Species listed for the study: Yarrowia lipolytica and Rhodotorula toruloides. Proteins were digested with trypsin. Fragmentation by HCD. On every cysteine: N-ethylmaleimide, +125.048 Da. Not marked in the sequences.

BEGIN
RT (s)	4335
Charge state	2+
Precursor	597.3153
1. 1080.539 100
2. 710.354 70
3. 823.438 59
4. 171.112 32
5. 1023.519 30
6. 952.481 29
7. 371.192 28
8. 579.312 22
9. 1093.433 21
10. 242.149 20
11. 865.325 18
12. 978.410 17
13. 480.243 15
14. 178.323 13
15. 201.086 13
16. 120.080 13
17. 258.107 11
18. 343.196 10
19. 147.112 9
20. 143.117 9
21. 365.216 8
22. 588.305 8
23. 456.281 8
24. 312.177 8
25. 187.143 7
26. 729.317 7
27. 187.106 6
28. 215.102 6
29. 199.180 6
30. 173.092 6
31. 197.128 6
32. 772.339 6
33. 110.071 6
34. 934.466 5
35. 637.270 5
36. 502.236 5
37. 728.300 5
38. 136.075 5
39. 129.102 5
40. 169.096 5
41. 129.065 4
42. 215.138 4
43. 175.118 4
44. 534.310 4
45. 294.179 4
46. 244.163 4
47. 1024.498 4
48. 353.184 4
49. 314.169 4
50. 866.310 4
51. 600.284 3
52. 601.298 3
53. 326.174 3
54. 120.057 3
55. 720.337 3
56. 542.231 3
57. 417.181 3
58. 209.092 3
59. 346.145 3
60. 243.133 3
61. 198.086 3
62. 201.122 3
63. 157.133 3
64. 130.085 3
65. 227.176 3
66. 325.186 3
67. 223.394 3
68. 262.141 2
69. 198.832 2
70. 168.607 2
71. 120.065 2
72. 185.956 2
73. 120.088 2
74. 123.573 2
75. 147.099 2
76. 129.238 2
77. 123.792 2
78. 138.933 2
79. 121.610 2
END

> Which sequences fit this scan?
IGAEIMVDAFK
Estimated confidence: 0.99

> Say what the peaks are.
y10 (1080.539), y6 (710.354), y7 (823.438), b2 (171.112), y9 (1023.519), y8 (952.481), b4 (371.192), y5 (579.312), b3 (242.149), y4 (480.243), internal AE (201.086), immonium F (120.080), internal GAE (258.107), a4 (343.196), y1 (147.112), a2 (143.117), y3 (365.216), p-18^2+ (588.305), internal VD-28 (187.106), internal VD (215.102), internal AE-28 (173.092), y8-18 (934.466), y1-18 (129.102), internal GA (129.065), internal EI-28 (215.138), y2 (294.179), b4-18 (353.184), internal AEI (314.169), internal MVDA (417.181), internal MVD (346.145), internal EI (243.133), y1-17 (130.085)

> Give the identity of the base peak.
Ion y10 is the peak at m/z 1080.539: the last 10 residues (GAEIMVDAFK), charge 1+.